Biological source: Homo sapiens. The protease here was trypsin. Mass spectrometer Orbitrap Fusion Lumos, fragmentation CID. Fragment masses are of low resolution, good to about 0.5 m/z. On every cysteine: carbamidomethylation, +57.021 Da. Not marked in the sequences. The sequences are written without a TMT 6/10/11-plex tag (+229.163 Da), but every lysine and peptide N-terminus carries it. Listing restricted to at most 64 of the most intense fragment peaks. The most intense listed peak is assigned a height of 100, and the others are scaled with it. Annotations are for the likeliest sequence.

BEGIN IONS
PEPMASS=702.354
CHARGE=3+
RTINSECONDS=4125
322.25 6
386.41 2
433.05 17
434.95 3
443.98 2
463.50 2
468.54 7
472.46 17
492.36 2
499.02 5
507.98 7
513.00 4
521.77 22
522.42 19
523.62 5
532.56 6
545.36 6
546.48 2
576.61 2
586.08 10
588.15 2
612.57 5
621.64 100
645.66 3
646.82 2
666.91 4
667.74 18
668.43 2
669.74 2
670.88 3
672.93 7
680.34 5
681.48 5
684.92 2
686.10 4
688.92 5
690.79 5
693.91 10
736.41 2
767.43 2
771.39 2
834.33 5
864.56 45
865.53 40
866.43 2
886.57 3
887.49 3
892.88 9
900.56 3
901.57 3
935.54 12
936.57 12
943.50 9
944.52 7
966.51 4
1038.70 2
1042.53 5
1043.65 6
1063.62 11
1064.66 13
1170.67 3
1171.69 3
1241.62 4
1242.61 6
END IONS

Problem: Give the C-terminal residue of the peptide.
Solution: It is arginine (R).

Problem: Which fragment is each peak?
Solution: 621.64 b10^2, 864.56 y8, 521.77 b8^2, 667.74 y13^2, 472.46 b7^2, 433.05 y8^2, 935.54 y9, 1063.62 y10, 586.08 b9^2, 892.88 b16^2, 943.50 b7, 468.54 y9^2, 944.52 b7+i, 532.56 y10^2, 322.25 y2, 545.36 b3, 1042.53 b8, 680.34 y6, 1241.62 b10, 1170.67 b9, 771.39 b5, 546.48 b3+i, 492.36 y4, 767.43 y7

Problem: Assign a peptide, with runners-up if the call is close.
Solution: SNNPEDGVQAPSSTAVFR - secure

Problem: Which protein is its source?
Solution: Tetratricopeptide repeat protein 28 (TTC28, Q96AY4), residues 2190 to 2207.

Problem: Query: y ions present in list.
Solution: y2, y4, y6, y7, y8, y9, y10 and y13.